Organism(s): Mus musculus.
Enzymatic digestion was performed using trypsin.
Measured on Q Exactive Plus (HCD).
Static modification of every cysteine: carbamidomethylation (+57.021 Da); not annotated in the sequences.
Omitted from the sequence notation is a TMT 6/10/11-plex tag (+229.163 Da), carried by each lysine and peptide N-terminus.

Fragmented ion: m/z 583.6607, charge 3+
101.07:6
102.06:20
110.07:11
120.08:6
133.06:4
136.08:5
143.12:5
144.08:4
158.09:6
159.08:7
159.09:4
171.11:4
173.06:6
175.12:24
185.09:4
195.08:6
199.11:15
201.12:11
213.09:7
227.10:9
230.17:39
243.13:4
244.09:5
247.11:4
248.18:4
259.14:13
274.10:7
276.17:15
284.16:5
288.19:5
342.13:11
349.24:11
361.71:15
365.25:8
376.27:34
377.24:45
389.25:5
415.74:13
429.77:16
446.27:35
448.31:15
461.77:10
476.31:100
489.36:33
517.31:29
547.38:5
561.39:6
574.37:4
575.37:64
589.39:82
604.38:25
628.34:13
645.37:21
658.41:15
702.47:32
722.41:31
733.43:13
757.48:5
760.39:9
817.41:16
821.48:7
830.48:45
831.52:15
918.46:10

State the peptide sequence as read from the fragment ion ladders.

Since the precursor at m/z 583.6607 has charge 3+, its neutral mass is 1747.960 Da.

y-ion ladder, read starting at the C-terminus, from H2O plus a proton (19.018):
y1 175.12: +156.10 = R
y2 276.17: +101.05 = T
y3 389.25: +113.08 = L/I
y4 446.27: +57.02 = G
y5 517.31: +71.04 = A
y6 645.37: +128.06 = Q
y7 760.39: +115.02 = D
y8 817.41: +57.02 = G
y9 918.46: +101.05 = T
Gap from the last y ion to MH+: 830.51 = a gap, left open

b ions in order from the N-terminus, measured from a proton (1.007):
b1 377.24: +376.23 = F with the terminal +229.16
b2 476.31: +99.07 = V
b3 589.39: +113.08 = L/I
b4 702.47: +113.08 = L/I
b5 831.52: +129.05 = E

The peptide in the match is FVLLETGDQAGITR, at 1747.967 Da by calculation. Telling L from I takes more than these masses.

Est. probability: 0.99
Peak annotations: imm Q = 101.07, imm E = 102.06, imm F = 120.08, internal GI-CO = 143.12, y1-NH3 = 158.09, internal TG = 159.08, internal GI = 171.11, internal GD = 173.06, y1 = 175.12, cleaved tag = 230.17, internal LE = 243.13, internal DQ = 244.09, y2-NH3 = 259.14, internal TGD = 274.10, y2 = 276.17, a1 = 349.24, b1 = 377.24, y3 = 389.25, y4 = 446.27, a2 = 448.31, b2 = 476.31, y5 = 517.31, a3 = 561.39, b3 = 589.39, y6-NH3 = 628.34, y6 = 645.37, b4 = 702.47, y7 = 760.39, y8 = 817.41, b5 = 831.52, y9 = 918.46